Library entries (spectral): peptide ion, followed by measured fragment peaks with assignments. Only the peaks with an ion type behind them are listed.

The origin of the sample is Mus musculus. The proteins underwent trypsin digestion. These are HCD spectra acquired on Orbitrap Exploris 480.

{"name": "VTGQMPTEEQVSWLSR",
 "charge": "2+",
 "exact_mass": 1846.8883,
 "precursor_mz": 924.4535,
 "peaks": [[159.092,2,"imm W"],[173.128,3,"a2"],[186.088,7,"int GQ"],[201.124,10,"b2"],[262.151,5,"y2"],[287.135,11,"int TGQ"],[317.129,2,"int GQM"],[358.210,3,"y3-17"],[375.235,5,"y3"],[386.204,16,"b4"],[418.176,8,"int TGQM"],[489.251,3,"a5"],[499.234,3,"b5-18"],[500.221,2,"b5-17"],[517.245,11,"b5"],[561.317,3,"y4"],[648.347,12,"y5"],[657.330,2,"y11-18^2"],[666.334,17,"y11^2"],[684.324,2,"int PTEEQV"],[731.852,8,"y12^2"],[747.417,4,"y6"],[875.473,6,"y7"],[1133.554,5,"y9"],[1234.614,6,"y10"],[1313.655,4,"y11-18"],[1331.662,100,"y11"],[1462.703,18,"y12"],[1647.791,3,"y14"]]}
Confidence: confident

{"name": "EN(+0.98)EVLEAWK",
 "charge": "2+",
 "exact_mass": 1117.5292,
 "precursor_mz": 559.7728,
 "peaks": [[129.102,16,"y1-18"],[130.086,10,"y1-17"],[147.113,26,"y1"],[159.092,26,"imm W"],[217.082,13,"a2"],[227.067,33,"b2-18"],[243.134,11,"int LE"],[245.077,23,"b2"],[314.172,13,"int LEA"],[333.192,30,"y2"],[356.109,37,"b3-18"],[374.120,14,"b3"],[404.230,35,"y3"],[455.179,18,"b4-18"],[515.265,11,"y4-18"],[533.272,46,"y4"],[646.357,100,"y5"],[745.424,35,"y6"],[856.459,12,"y7-18"],[874.470,21,"y7"],[989.500,8,"y8"]]}
Confidence: confident

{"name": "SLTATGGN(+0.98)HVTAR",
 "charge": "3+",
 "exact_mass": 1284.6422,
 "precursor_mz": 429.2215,
 "peaks": [[110.072,4,"imm H"],[145.097,10,"int TA-28"],[173.092,8,"int TA"],[173.129,36,"a2"],[175.119,12,"y1"],[201.124,9,"b2"],[329.188,100,"y3-18"],[347.205,5,"y3"],[406.705,8,"y8^2"],[446.275,7,"y4"],[448.226,11,"y9-18^2"],[457.229,16,"y9^2"],[583.338,6,"y5"],[812.399,8,"y8"],[913.448,6,"y9"]]}
Confidence: probable